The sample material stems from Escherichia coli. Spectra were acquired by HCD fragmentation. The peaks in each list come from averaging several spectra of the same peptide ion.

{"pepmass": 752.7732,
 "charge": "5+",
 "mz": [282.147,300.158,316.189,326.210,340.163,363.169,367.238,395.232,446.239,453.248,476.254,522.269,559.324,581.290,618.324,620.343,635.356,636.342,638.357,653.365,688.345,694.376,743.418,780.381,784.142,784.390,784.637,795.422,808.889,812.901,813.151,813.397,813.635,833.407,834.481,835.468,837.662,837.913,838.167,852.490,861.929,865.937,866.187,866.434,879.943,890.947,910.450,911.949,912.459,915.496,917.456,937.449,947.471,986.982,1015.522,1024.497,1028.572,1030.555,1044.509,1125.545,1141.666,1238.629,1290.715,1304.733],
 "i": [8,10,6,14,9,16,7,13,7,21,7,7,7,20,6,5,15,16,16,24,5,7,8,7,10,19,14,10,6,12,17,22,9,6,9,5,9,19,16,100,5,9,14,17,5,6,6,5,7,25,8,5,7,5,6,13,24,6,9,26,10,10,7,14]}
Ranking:
1) EAVLVDIRDPQSFAMGHATQAFHLTNDTLGAFMR (0.90)
Matched intensity: 22%; Order taken from the database: E1-V3, L4-M15, G16-H17, T19-F22, G30-R34
Peak identities: 282.147 b3-18; 300.158 b3; 363.169 QSF internal; 395.232 b4-18; 581.290 y5; 688.345 y12^2; 694.376 y6; 795.422 y7; 910.450 y8; 911.949 y16^2; 912.459 y16^2 iso1; 947.471 y17^2; 1024.497 y9; 1044.509 y19^2; 1125.545 y10; 1238.629 y11